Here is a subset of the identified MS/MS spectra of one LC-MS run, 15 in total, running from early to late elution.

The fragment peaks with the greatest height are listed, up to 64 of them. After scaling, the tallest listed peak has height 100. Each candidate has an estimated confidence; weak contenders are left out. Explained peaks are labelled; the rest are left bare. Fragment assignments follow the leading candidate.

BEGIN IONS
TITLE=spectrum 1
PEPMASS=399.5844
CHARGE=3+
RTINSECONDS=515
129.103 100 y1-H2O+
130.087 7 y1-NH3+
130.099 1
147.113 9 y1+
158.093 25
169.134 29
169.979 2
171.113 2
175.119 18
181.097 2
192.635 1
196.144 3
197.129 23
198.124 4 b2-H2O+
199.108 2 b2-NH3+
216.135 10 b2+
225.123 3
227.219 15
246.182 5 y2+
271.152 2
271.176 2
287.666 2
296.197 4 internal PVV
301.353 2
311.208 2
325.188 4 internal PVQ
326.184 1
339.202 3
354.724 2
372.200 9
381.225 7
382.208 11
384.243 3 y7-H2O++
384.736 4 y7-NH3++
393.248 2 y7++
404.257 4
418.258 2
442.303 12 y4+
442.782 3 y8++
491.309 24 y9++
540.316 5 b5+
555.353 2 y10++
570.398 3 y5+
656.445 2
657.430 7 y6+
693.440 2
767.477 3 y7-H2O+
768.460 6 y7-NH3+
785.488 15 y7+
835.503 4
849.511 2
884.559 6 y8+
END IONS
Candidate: SKPVQSKPVVK
Est. probability: 99%

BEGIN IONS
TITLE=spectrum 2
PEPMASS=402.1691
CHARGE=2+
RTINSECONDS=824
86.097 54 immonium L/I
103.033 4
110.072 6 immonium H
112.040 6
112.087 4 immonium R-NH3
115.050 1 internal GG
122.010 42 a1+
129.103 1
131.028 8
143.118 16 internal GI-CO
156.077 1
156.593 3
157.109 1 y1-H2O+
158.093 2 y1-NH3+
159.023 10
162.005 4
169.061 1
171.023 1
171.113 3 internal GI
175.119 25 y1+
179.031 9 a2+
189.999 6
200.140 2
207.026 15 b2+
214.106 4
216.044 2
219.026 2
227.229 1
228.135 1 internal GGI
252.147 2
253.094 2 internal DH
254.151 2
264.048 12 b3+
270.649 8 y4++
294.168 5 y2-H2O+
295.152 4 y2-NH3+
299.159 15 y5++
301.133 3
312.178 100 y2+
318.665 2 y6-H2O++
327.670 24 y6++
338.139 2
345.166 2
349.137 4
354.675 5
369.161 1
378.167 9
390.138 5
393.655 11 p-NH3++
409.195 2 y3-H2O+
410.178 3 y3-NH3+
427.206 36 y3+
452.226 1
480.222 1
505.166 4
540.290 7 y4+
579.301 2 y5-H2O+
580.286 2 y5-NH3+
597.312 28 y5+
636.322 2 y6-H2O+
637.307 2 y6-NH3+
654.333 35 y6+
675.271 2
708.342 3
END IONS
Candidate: C[+45.9877]GGIDHR
Est. probability: 90%

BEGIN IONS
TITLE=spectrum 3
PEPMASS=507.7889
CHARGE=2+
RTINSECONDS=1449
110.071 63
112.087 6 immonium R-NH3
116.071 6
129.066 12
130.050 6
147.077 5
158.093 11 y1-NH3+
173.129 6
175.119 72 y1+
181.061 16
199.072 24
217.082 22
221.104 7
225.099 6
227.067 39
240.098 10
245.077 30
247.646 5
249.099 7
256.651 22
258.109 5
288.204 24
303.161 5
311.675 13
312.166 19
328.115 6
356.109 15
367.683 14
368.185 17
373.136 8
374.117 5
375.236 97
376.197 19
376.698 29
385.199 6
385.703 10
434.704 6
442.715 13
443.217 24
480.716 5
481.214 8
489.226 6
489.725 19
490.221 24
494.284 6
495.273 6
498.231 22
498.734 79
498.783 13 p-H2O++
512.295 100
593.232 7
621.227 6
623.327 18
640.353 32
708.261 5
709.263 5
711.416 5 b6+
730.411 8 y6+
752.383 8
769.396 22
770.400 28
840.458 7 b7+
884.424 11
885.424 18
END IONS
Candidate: QRIELAER
Est. probability: 90%

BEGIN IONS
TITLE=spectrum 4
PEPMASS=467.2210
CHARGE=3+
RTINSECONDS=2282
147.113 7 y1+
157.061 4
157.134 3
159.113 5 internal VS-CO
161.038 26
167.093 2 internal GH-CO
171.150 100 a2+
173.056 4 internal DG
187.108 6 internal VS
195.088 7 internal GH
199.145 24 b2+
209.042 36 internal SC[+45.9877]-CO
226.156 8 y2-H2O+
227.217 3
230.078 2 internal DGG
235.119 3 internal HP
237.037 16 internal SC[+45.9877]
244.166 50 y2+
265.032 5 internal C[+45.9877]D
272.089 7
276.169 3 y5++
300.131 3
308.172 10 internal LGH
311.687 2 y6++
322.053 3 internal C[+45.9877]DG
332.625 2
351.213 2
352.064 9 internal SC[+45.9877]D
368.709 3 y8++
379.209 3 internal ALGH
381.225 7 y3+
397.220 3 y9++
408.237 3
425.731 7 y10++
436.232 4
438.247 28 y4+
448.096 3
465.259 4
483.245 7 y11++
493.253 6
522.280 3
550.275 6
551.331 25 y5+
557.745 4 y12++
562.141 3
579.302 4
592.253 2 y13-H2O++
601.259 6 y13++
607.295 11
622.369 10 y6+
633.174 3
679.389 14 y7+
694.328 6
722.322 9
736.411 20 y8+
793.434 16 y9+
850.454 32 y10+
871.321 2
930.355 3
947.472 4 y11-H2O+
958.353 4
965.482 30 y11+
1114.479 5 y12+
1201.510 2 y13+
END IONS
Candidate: VVSC[+45.9877]DGGGGALGHPK
Est. probability: 90%

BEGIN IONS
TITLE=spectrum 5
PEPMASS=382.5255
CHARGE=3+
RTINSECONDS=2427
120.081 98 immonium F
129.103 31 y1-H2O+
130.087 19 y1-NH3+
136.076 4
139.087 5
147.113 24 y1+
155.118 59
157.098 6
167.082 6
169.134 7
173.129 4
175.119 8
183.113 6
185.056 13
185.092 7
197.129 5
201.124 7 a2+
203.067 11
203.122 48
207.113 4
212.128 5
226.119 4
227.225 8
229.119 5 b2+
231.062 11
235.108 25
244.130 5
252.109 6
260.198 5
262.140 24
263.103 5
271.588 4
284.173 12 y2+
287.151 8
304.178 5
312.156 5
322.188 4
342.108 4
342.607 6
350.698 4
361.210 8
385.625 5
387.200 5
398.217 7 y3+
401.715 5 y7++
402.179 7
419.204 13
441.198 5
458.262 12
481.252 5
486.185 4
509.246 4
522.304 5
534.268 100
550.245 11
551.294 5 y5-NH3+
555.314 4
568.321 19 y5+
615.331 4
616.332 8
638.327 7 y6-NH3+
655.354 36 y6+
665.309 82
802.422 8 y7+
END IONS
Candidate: LDDFSGLNHK
Est. probability: 99%

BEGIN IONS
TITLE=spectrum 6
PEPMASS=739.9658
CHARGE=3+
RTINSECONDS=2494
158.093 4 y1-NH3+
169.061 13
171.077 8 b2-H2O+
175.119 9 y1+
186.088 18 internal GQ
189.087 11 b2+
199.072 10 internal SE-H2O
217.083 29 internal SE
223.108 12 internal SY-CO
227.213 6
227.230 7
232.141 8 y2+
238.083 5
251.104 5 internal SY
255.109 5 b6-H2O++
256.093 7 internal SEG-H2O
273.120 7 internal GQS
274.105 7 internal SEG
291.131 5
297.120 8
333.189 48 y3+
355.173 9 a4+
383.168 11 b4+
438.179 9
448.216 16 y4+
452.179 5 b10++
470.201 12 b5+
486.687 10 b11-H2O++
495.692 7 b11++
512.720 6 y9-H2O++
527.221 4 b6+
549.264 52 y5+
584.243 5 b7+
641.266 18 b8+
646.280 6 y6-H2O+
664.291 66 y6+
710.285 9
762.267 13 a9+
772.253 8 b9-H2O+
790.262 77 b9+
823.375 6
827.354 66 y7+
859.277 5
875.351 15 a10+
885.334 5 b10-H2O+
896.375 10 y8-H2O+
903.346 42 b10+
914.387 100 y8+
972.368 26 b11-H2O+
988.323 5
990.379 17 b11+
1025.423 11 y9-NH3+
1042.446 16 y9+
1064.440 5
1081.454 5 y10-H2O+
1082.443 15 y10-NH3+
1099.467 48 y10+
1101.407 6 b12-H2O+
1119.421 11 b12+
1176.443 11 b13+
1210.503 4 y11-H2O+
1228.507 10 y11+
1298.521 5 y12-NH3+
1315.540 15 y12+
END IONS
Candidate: STGHSGGGC[+45.9877]ISEGQSYDTDTGR
Est. probability: 90%

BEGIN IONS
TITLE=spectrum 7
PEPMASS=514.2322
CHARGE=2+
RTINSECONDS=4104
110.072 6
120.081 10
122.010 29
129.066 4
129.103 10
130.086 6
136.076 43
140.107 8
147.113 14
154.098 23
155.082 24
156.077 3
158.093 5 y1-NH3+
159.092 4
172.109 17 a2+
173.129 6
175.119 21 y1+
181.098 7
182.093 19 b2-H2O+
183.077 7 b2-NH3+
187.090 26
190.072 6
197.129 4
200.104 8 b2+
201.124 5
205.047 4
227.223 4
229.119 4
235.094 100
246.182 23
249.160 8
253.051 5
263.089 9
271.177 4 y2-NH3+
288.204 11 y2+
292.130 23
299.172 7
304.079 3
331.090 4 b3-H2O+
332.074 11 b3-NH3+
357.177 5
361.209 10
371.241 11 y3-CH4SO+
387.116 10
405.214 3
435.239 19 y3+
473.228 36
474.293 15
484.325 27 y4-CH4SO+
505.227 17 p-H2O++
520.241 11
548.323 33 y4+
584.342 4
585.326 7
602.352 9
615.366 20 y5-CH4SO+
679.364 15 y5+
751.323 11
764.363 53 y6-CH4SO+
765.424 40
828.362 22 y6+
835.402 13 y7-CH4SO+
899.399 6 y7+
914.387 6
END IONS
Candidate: QAC[+45.9877]MLM[+15.9949]IR
Est. probability: 90%

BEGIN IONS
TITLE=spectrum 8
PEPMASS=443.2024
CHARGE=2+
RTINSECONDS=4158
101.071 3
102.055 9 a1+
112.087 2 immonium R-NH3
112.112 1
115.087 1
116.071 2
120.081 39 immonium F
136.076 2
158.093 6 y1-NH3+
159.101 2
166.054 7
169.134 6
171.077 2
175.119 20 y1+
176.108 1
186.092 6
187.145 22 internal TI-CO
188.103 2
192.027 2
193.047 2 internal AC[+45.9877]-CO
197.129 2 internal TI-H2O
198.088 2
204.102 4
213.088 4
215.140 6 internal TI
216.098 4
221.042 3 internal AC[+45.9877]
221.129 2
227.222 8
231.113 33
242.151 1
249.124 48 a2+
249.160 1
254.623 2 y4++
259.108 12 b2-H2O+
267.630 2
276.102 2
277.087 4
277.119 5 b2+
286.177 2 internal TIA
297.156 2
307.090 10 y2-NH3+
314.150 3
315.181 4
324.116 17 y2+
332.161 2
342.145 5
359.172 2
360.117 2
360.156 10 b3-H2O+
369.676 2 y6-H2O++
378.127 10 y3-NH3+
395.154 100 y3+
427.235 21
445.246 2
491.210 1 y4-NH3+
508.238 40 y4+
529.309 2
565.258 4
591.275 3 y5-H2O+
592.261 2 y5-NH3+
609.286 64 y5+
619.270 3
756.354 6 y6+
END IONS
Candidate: EFTIAC[+45.9877]R
Est. probability: 90%

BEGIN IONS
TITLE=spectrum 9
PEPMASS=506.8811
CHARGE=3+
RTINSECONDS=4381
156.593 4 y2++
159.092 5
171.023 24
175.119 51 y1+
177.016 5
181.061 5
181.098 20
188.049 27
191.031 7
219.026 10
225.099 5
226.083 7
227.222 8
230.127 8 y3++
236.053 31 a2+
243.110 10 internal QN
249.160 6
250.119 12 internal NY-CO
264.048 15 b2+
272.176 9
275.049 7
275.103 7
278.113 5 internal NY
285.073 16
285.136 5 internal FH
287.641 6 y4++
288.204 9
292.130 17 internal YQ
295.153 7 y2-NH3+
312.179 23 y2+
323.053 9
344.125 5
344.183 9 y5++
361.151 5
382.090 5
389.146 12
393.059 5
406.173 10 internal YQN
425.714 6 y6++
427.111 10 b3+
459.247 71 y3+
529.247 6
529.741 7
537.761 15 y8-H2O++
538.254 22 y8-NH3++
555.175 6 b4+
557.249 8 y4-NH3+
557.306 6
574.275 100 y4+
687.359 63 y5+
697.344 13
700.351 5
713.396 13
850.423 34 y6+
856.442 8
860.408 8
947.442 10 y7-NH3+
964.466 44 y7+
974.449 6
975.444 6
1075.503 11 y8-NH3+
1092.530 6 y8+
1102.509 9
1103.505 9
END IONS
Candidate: NC[+45.9877]YQNYLDFHR
Est. probability: 90%

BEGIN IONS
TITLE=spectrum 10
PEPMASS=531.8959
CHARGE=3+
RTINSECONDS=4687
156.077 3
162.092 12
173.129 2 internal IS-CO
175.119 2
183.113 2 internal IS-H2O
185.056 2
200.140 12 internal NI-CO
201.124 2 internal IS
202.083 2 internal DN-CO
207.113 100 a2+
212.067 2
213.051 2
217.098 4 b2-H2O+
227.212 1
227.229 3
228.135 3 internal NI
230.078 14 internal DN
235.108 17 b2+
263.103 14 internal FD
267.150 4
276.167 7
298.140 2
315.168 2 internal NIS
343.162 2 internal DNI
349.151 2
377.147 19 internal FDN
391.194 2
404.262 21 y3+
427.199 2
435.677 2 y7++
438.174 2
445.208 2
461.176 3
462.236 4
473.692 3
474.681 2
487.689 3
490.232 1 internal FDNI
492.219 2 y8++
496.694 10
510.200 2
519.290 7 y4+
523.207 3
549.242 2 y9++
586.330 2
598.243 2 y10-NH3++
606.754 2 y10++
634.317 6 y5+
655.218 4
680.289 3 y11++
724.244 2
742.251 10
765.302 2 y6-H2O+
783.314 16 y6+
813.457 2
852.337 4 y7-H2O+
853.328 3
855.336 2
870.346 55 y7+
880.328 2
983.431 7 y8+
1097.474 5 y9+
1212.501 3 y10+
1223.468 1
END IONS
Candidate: SFFDNISC[+45.9877]DDTRK
Est. probability: 90%

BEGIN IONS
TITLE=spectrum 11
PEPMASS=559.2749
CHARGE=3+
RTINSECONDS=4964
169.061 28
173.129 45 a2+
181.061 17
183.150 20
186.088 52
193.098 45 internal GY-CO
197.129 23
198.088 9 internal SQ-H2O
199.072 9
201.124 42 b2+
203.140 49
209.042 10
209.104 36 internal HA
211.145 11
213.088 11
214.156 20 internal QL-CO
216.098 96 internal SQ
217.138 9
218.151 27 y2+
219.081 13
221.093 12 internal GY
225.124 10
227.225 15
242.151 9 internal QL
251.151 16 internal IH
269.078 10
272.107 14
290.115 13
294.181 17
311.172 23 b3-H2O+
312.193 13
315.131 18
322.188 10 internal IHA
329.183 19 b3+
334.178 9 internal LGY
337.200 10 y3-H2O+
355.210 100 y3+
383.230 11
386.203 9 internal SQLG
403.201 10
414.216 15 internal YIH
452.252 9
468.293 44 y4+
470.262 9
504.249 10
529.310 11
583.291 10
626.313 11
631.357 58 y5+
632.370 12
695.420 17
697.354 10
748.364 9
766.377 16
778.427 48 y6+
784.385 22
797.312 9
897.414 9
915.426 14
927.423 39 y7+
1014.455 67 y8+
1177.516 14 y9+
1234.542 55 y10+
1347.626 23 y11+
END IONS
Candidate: ISQLGYSC[+45.9877]FYIHAK
Est. probability: 90%

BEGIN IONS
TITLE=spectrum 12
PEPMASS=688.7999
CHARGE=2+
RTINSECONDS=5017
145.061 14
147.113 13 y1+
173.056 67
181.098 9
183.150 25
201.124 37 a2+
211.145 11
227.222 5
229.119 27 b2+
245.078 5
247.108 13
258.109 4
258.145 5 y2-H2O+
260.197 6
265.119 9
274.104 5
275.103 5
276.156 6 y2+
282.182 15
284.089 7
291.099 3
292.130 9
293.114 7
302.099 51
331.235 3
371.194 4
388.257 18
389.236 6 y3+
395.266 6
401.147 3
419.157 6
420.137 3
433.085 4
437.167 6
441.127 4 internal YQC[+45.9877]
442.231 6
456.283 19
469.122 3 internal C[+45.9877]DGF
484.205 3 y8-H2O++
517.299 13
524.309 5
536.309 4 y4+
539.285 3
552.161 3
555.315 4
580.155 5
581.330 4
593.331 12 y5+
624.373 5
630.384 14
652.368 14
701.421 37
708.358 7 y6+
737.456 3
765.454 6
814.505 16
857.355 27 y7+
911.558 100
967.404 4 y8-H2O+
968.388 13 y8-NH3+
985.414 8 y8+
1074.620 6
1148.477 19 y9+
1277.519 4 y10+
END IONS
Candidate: VEYQC[+45.9877]DGFLEK
Est. probability: 90%

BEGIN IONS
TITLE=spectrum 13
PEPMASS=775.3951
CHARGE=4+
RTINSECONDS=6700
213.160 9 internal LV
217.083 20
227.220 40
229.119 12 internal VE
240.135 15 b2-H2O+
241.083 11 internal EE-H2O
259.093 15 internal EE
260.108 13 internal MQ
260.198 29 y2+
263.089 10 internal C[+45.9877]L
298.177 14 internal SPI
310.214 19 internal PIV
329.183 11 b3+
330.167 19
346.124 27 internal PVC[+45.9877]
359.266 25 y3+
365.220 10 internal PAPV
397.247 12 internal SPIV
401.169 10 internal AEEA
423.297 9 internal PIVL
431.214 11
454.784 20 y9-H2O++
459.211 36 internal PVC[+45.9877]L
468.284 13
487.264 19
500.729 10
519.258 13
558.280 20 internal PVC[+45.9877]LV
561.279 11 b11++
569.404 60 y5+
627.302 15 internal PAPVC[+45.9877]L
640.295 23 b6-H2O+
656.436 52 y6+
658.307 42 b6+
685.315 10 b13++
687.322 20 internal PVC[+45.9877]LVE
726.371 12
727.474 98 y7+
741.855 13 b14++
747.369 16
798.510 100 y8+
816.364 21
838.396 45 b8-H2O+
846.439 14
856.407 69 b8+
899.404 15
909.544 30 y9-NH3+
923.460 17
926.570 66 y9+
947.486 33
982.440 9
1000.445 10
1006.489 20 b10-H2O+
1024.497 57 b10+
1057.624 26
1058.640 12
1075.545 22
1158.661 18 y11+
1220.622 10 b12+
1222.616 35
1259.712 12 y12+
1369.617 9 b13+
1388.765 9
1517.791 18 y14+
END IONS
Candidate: EKAEEAPTPAPVC[+45.9877]LVEETTMQAASPIVLK
Est. probability: 90%
Probable second peptide in the scan: TDIFQTVDLWEGK/2 at m/z 776.39, with 217.083 = b2+, 330.167 = b3+, 519.258 = y4+, 747.369 = y6+, 846.439 = y7+, 947.486 = y8+, 1075.545 = y9+, 1222.616 = y10+

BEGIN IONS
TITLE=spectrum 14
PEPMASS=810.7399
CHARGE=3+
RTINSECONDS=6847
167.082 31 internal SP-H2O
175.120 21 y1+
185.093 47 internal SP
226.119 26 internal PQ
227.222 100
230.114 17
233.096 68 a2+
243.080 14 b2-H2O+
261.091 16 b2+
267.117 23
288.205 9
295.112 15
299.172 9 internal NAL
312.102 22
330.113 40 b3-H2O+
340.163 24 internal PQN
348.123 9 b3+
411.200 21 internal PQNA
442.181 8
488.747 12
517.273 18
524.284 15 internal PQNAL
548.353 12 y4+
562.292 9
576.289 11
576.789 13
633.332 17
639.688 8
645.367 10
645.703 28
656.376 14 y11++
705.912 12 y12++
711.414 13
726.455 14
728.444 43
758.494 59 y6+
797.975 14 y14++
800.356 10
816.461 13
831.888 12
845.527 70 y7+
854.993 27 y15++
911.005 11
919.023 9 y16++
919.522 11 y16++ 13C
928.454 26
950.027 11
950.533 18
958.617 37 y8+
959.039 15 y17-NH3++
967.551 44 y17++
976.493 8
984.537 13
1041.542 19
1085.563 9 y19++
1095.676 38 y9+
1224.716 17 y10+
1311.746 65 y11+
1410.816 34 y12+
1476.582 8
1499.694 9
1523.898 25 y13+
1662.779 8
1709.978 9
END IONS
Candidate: EMSC[+45.9877]PQNALVSEHLSPLLLFR
Est. probability: 90%

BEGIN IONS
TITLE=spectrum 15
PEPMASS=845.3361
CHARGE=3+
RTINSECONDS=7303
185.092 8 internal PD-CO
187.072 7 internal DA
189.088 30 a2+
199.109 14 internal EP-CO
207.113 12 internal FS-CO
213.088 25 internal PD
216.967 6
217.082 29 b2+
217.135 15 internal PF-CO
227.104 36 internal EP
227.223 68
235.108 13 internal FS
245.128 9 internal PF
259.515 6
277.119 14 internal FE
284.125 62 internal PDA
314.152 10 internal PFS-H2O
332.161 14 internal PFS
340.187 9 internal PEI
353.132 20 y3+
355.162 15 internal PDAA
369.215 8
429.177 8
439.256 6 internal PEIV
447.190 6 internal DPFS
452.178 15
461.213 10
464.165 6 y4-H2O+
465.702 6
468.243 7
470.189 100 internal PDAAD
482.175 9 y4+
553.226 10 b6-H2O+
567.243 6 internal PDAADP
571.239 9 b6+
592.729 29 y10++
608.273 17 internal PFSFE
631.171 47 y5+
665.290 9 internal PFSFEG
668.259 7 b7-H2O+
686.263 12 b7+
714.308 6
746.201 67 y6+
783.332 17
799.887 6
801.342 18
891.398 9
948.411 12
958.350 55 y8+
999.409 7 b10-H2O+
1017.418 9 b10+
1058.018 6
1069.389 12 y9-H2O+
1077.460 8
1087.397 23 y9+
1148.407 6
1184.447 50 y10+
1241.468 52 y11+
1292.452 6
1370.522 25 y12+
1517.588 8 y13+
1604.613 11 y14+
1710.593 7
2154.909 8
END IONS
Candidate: SEPDAADPFSFEGPEIVDC[+45.9877]EGC[+45.9877]K
Est. probability: 90%

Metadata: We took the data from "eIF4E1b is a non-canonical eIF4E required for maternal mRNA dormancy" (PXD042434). Sample organism: Danio rerio. Cleaved with trypsin. Peptides were fragmented with HCD.